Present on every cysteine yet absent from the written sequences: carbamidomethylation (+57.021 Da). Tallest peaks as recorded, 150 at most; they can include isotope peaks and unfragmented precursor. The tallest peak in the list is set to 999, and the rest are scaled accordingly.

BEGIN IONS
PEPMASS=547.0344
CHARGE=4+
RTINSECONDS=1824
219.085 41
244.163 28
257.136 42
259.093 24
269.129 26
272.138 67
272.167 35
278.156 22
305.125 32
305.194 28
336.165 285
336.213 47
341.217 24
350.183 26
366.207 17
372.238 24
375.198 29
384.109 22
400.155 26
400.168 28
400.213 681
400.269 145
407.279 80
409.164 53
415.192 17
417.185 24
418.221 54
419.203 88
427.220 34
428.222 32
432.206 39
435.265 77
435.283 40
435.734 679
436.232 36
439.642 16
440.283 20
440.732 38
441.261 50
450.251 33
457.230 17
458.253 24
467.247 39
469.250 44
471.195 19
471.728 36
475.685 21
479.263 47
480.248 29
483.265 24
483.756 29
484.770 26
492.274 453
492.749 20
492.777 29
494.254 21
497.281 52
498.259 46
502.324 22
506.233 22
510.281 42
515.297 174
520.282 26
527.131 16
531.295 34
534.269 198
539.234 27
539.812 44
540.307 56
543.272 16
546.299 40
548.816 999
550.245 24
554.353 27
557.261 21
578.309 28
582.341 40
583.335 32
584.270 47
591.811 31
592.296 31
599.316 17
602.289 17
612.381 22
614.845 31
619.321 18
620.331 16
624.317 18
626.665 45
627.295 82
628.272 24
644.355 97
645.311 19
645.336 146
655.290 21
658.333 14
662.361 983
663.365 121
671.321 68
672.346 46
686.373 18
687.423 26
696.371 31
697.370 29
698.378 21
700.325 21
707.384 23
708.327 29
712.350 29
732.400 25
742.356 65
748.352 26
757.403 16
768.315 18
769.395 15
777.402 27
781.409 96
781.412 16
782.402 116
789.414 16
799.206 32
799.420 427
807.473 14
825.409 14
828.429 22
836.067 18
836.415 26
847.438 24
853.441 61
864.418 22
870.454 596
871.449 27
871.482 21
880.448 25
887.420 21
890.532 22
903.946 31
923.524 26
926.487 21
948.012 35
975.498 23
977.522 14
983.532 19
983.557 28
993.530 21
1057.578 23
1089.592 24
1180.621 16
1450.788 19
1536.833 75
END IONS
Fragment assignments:
278.156 y2
644.355 y6-H2O
645.336 y6-NH3
658.333 y12 2+
662.361 y6
663.365 y6 13C
696.371 b14-NH3 2+
769.395 b8
870.454 b9
880.448 y16 2+
Putative peptide: AGLLAEDVTPRDVADALAEMK (40%) or none of these (60%)

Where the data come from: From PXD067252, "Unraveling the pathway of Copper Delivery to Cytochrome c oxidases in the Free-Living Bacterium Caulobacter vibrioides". Sample from Caulobacter vibrioides NA1000. Experimental condition: strain: NA1000; material: whole cells. For digestion, trypsin was used. Source instrument: timsTOF Pro.